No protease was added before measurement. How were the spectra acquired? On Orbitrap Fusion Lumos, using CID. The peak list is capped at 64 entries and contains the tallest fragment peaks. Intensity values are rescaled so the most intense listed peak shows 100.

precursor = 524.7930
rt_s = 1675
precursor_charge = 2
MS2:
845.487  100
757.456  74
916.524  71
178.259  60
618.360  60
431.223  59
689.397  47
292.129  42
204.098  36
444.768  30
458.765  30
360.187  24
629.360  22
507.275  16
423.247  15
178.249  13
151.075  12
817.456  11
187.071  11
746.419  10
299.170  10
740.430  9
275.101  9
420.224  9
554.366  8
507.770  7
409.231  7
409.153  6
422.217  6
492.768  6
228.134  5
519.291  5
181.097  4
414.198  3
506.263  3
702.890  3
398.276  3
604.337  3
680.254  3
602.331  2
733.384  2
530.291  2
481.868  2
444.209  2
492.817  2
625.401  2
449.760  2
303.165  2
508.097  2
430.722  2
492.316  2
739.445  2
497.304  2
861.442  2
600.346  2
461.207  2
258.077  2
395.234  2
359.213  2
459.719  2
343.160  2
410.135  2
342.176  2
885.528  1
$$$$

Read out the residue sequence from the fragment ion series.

The precursor at m/z 524.7930, charge 2+, has a neutral mass of 1047.571 Da.

y ladder (C-terminus first), start = water + proton (19.018):
y2 204.098: +185.080 = possibly A + N, or G + Q
y3 303.165: +99.067 = V
y4 360.187: +57.022 = G
y5 431.223: +71.036 = A
y6 530.291: +99.068 = V
y7 629.360: +99.069 = V
y8 757.456: +128.096 = K
Last y ion to MH+: 291.12 = possibly Q + Y

b series, N-terminal end first, starting from the mass of a proton (1.007):
b2 292.129: +291.122 = possibly Q + Y
b3 420.224: +128.095 = K
b4 519.291: +99.067 = V
b5 618.360: +99.069 = V
b6 689.397: +71.037 = A
b7 746.419: +57.022 = G
b8 845.487: +99.068 = V
b9 916.524: +71.037 = A
The last b ion falls 114.04 short of MH+ minus water, which corresponds to N

These singly charged ions give only part of the sequence: [291.122]KVVAGVAN.

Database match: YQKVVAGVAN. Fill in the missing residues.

291.122 Da is YQ, whose residues add up to 291.122.
The whole peptide comes to 1047.571 Da, against 1047.571 measured.

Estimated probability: 0.99
Marked peaks: 845.487 [b8], 757.456 [y8], 916.524 [b9], 618.360 [b5], 431.223 [y5], 689.397 [b6], 292.129 [b2], 204.098 [y2], 458.765 [b9²⁺], 360.187 [y4], 629.360 [y7], 423.247 [b8²⁺], 187.071 [y2-NH3], 746.419 [b7], 299.170 [AGVA internal], 740.430 [y8-NH3], 275.101 [b2-NH3], 420.224 [b3], 228.134 [VAG internal], 519.291 [b4], 414.198 [y5-NH3], 398.276 [KVVA internal], 530.291 [y6], 449.760 [b9-H2O²⁺], 303.165 [y3], 600.346 [b5-H2O], 343.160 [y4-NH3], 342.176 [y4-H2O]